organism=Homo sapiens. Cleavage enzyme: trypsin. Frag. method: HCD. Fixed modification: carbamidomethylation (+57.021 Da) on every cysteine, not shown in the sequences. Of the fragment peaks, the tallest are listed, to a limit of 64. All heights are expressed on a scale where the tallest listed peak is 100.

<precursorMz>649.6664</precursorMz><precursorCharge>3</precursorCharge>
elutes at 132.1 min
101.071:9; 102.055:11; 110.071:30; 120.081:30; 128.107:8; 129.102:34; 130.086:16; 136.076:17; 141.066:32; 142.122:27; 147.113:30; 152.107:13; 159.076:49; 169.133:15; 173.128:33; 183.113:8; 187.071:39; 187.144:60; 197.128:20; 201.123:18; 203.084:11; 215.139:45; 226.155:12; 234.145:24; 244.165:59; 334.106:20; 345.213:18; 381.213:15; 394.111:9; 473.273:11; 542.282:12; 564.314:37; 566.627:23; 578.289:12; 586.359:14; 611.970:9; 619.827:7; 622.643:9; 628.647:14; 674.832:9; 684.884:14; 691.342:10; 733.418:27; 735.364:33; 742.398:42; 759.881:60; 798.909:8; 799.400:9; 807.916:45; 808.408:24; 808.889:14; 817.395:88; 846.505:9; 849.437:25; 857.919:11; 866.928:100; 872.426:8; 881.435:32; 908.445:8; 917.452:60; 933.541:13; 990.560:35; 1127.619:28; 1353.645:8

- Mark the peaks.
  102.06 imm(E), 120.08 imm(F), 129.10 y1-H2O, 130.09 y1-NH3, 136.08 imm(Y), 147.11 y1, 187.14 a2, 197.13 b2-H2O, 215.14 b2, 234.15 y2, 381.21 y3, 578.29 y14^3, 611.97 y15^3, 619.83 b11-H2O^2, 674.83 y10^2, 691.34 y5, 759.88 y12^2, 808.89 y13-NH3^2, 817.40 y13^2, 857.92 y14-H2O^2, 866.93 y14^2, 908.45 y15-H2O^2, 917.45 y15^2

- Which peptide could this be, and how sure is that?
  LTVDGLEKERDFYFSK (prob. 99%)